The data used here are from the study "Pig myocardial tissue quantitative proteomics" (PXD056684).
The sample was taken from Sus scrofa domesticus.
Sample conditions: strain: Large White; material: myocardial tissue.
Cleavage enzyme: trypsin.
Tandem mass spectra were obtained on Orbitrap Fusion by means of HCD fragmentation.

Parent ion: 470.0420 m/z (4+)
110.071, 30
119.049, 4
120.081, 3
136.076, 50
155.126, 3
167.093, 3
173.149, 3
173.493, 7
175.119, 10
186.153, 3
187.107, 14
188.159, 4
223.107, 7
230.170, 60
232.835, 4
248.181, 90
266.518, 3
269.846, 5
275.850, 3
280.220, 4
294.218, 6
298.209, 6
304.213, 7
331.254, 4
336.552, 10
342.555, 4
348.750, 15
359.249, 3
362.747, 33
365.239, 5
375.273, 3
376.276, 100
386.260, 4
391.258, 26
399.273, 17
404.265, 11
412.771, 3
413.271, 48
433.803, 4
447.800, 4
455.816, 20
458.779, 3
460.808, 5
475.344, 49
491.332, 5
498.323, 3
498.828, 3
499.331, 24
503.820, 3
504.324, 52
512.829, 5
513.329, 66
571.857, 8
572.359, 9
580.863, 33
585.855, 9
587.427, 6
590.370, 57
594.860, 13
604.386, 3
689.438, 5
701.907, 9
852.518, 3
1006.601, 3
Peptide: [+229.1629]-K[+229.1629]HTLSYVDVK[+229.1629] (prob. 99%)
Modified residues: a TMT 6/10/11-plex tag on the N-terminus, a TMT 6/10/11-plex tag on K1 and a TMT 6/10/11-plex tag on K10 | Formula: C78[13C]12H148N17[15N]3O22 | Monoisotopic mass: 1876.1391 Da | Precursor mass error: -0.1 ppm | Explained intensity: 62% | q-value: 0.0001 | Observed mass: 1876.139 Da
Peak assignments: 110.071: Imm-H, 136.076: Imm-Y, 230.170: intact tag, 275.850: b3^3+, 294.218: b1^2+, 342.555: b5^3+, 359.249: y1-NH3, 362.747: b2^2+, 376.276: y1, 404.265: b3-H2O^2+, 413.271: b3^2+, 460.808: b4-H2O^2+, 475.344: y2, 504.324: b5-H2O^2+, 513.329: b5^2+, 572.359: y3-H2O, 585.855: b6-H2O^2+, 587.427: b1, 590.370: y3, 594.860: b6^2+, 689.438: y4, 701.907: b8^2+